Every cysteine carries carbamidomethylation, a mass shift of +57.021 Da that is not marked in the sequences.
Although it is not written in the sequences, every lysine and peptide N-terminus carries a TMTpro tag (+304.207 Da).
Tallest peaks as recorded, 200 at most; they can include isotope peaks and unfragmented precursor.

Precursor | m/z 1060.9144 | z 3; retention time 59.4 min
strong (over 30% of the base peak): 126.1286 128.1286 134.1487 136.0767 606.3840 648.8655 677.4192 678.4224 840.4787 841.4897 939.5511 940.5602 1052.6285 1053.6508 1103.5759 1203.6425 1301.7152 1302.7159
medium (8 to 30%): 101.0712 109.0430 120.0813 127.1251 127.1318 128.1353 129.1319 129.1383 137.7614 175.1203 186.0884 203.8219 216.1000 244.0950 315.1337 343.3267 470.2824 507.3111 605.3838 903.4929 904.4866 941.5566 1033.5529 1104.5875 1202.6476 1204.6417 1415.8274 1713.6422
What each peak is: y1 175.12 | y8 903.49 | y10 1103.58 | y11 1202.65 | y12 1301.72 | b2 507.31 | b3 606.38 | b4 677.42 | b5 840.48 | b6 939.55 | b7 1052.63 | int. QG 186.09 | int. SQ 216.10 | int. NE 244.10 | int. NEA 315.13 | imm(Q) 101.07 | imm(Y) 136.08 | reporter 126.13 | reporter 127.13 | reporter 127.13 | reporter 128.13 | reporter 128.14 | reporter 129.13 | reporter 129.14 | reporter 134.15 | b4 isotope 678.42 | b5 isotope 841.49 | b6 isotope 940.56 | b6 2nd isotope 941.56 | y10 isotope 1104.59 | y11 isotope 1203.64 | y11 2nd isotope 1204.64 | y12 isotope 1302.72
Candidate sequences:
#1 TTVAYVINEASQGQLVVAESEALQSLR [90%]
Modified residues: only the fixed ones; Calculated monoisotopic mass: 3179.6999 Da; Matched intensity: 84%; Bonds covered: 11 of 26; From protein: Mitogen-activated protein kinase kinase kinase 5 (Map3k5, O35099); Residues: 98-124; Organism: Mus musculus; Order not fixed by the main ion series: T1-T2, N8-L15, A18-E19, S20-L26

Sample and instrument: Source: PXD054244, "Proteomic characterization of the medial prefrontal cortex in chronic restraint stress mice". The analysed material came from Mus musculus. Sample conditions: material: medial prefrontal cortex. Digested with trypsin. Instrument: Orbitrap Fusion Lumos.